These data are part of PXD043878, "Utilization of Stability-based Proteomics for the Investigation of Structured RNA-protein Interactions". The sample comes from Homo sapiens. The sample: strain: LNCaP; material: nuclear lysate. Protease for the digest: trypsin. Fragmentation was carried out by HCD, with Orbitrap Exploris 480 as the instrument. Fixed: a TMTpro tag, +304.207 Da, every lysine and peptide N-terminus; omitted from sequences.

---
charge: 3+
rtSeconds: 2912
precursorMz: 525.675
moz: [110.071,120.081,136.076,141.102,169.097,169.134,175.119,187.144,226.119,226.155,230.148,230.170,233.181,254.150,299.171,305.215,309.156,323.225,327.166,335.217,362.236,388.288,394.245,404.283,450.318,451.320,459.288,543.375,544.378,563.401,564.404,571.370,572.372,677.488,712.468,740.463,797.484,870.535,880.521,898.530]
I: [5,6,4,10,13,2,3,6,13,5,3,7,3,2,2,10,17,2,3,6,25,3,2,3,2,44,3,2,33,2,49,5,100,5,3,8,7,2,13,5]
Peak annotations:
internal-PA-CO	141.102
internal-PA	169.097
internal-PAG	226.119
whole tag	305.215
internal-PAGT	327.166
b_1	362.236
y_1	451.320
b_2	459.288
a_3	544.378
y_2	564.404
b_3	572.372
y_3	677.488
a_5	712.468
b_5	740.463
b_6	797.484
a_7	870.535
b_7-H2O	880.521
b_7	898.530
First choice: GPLPAGTILK
Probability correct: 0.99
Modifications: only the fixed ones
Monoisotopic mass: 1574.0053 Da
Protein's organism: Homo sapiens
Order taken from the database: P4-A5